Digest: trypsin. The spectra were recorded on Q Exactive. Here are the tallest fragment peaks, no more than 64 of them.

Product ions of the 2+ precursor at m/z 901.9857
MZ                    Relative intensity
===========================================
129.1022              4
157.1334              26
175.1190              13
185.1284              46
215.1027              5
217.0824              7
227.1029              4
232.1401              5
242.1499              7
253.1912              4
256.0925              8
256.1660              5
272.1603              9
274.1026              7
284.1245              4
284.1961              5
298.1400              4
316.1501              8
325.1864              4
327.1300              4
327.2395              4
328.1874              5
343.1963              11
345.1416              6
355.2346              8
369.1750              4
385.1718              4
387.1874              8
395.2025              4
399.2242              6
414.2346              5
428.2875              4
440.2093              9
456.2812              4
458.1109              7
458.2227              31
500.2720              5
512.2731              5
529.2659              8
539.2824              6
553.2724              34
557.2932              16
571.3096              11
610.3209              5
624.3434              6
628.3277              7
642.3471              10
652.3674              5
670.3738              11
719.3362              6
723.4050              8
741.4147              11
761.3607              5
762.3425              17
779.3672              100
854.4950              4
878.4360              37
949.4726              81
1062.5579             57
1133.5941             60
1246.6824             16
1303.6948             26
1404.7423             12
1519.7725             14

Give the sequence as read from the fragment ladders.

The neutral mass of the precursor (m/z 901.9857, 2+) is 1801.957 Da.

The y-ion series, read from the C-terminus, with a start of 19.018 (water plus a proton):
y1 175.1190: +156.1012 = R
y2 232.1401: +57.0211 = G
y3 395.2025: +163.0624 = Y
y5 553.2724: +158.0699 = a gap (could be A + S, or G + T, in either order)
y7 779.3672: +226.0948 = a gap (could be E + P, in either order)
y8 878.4360: +99.0688 = V
y9 949.4726: +71.0366 = A
y10 1062.5579: +113.0853 = L/I
y11 1133.5941: +71.0362 = A
y12 1246.6824: +113.0883 = L/I
y13 1303.6948: +57.0124 = G
y14 1404.7423: +101.0475 = T
y15 1519.7725: +115.0302 = D
From: last y ion; to: whole peptide (MH+); difference: 283.19 = residues left unassigned

b series, read from the N-terminus, starting from a proton (1.007):
b2 185.1284: +184.1211 = a gap (could be A + L/I, in either order)
b3 284.1961: +99.0677 = V
b4 399.2242: +115.0281 = D
b5 500.2720: +101.0478 = T
b6 557.2932: +57.0212 = G
b7 670.3738: +113.0806 = L/I
b8 741.4147: +71.0409 = A
b9 854.4950: +113.0803 = L/I

Putting the steps together: <gap 184.1211>VDTGLALAV<gap 226.0948><gap 158.0699>YGR. This is not a full sequence. Read L as L or I.

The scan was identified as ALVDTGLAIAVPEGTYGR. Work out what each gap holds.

Gap 184.1211 -> AL (184.121)
Gap 226.0948 -> PE (226.095)
Gap 158.0699 -> GT (158.069)
Whole peptide: calculated 1801.957 Da, measured 1801.957.

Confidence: 0.99
Ions assigned: {"779.3672": "y7", "949.4726": "y9", "1133.5941": "y11", "1062.5579": "y10", "185.1284": "b2", "878.4360": "y8", "553.2724": "y5", "157.1334": "a2", "1303.6948": "y13", "762.3425": "y7-NH3", "557.2932": "b6", "1246.6824": "y12", "1519.7725": "y15", "175.1190": "y1", "1404.7423": "y14", "741.4147": "b8", "343.1963": "internal-TGLA", "670.3738": "b7", "272.1603": "internal-TGL", "387.1874": "internal-DTGL", "723.4050": "b8-H2O", "355.2346": "internal-GLAI", "256.0925": "internal-DTG-H2O", "316.1501": "internal-VDT", "217.0824": "internal-DT", "242.1499": "internal-GLA", "274.1026": "internal-DTG", "399.2242": "b4", "539.2824": "b6-H2O", "761.3607": "y7-H2O", "652.3674": "b7-H2O", "500.2720": "b5", "232.1401": "y2", "256.1660": "internal-AIA", "215.1027": "internal-VD", "284.1961": "b3", "328.1874": "internal-LVD", "385.1718": "internal-PEGT", "298.1400": "internal-VDT-H2O", "395.2025": "y3", "284.1245": "internal-PEG", "227.1029": "internal-PE", "854.4950": "b9"}